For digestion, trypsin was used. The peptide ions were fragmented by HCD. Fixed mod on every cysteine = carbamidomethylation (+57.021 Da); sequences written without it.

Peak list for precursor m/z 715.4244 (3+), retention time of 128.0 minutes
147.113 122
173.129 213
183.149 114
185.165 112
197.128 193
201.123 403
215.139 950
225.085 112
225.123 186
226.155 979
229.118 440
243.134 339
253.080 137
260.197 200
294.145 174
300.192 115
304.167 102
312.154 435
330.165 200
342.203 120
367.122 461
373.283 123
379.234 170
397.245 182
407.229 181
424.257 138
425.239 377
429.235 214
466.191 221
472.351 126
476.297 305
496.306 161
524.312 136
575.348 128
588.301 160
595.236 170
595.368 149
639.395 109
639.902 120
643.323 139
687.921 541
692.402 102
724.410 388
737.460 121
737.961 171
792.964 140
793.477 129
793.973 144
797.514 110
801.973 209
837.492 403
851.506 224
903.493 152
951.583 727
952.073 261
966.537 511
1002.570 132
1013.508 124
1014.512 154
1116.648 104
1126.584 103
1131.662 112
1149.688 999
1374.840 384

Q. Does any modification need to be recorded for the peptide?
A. None to report.

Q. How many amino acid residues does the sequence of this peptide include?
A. 20 residues long.

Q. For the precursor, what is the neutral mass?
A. Applying (m/z − 1.00728) × 3 yields 2143.251 Da.

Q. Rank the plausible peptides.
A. ELSLVEVPKPTPGPLDVILK
Probability: 95%

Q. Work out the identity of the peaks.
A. y11 (1149.688) | int PK (226.155) | a2 (215.139) | y9 (951.583) | y13++ (687.921) | int VE (229.118) | b3-H2O (312.154) | int LS (201.123) | y13 (1374.840) | b4-H2O (425.239) | b2 (243.134) | y9++ (476.297) | y16++ (851.506) | int SLVE (429.235) | int LS-CO (173.129) | y15++ (801.973) | b3 (330.165) | y2 (260.197) | int VP (197.128) | b2-H2O (225.123) | y14++ isotope (737.961) | y15-H2O++ (792.964) | int PKPT (424.257) | b5-H2O (524.312) | y11++ (575.348) | y4 (472.351) | y3 (373.283) | y1 (147.113) | y14++ (737.460) | int LVE (342.203) | y12++ isotope (639.902) | int SLV (300.192) | y7 (797.514) | y12++ (639.395)
Probable co-eluting peptide: FGVLEQISFAYR/2 at m/z 715.38, with b3 (304.167) | y5 (643.323) | y8 (1013.508) | y9 (1126.584)